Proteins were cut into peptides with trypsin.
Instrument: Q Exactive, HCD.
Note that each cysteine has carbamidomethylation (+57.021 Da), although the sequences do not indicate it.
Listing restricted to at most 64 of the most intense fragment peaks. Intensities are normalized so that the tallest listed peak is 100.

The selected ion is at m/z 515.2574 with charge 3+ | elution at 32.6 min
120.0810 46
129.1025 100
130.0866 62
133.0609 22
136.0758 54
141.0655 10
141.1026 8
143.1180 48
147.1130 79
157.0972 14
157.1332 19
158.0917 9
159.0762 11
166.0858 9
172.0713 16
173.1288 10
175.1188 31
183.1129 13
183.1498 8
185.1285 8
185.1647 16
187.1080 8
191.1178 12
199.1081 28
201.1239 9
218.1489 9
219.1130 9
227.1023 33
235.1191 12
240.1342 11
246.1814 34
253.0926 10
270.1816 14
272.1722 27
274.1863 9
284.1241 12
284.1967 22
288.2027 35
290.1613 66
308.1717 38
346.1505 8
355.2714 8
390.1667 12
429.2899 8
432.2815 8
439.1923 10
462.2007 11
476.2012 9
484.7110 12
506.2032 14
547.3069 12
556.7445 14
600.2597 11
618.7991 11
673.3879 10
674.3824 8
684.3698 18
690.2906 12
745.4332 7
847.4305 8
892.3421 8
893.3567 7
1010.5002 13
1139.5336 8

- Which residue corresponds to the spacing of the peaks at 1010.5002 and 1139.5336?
  The separation is 129.0334, consistent with glutamate (E) at residue mass 129.0426.

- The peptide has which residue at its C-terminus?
  K = lysine.

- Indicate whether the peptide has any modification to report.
  No modification to report.

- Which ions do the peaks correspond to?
  y1 = 147.1130, y2 = 246.1814, y3²⁺ = 173.1288, y4 = 432.2815, y5 = 547.3069, y6 = 684.3698, y7 = 847.4305, y8 = 1010.5002, y9 = 1139.5336, y10²⁺ = 618.7991, b3 = 308.1717, b9²⁺ = 556.7445, b10²⁺ = 600.2597, y1-H2O = 129.1025, y1-NH3 = 130.0866, b3-H2O = 290.1613, a2 = 143.1180, int. PEY = 390.1667, int. HDSV = 439.1923, int. PEYYH = 690.2906, immonium Y = 136.0758

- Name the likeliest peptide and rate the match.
  1. GIHPEYYHDSVVK 99%